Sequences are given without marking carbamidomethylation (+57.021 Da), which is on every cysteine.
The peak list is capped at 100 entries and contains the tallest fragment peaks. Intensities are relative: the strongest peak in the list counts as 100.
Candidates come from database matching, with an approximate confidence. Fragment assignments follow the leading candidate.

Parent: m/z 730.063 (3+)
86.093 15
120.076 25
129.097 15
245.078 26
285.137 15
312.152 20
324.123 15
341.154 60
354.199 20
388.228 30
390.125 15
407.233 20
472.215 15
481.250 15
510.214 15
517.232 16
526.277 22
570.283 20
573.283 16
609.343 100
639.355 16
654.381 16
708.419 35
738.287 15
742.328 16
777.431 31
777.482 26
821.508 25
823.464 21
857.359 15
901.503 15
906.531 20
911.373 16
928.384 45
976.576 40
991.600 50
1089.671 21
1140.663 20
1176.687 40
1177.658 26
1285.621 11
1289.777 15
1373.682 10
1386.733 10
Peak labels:
y3 +NVR	388.23
y8	976.58
y10 +SL	1176.69
y11 +I	1289.78
b3 +(pyro)-QVT	312.15
b5 +IT	526.28
y16-NH3²⁺	823.46
b4-H2O	407.23
Peptide: (pyro)-QVTITGSAASISLAQYLINVR
How sure: fairly high
Molecular formula: C97H162N26O31
Explained intensity: 20%
Protein: Poly(rC)-binding protein 2 (PCBP2, Q15366)
Residues: 334-354
Species: Homo sapiens

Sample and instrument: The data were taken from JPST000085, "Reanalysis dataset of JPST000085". The material is from Homo sapiens. The sample: strain: 585A1 induced pluripotent stem cell line; material: cells. The proteins underwent trypsin digestion. Instrument of acquisition: TripleTOF 5600.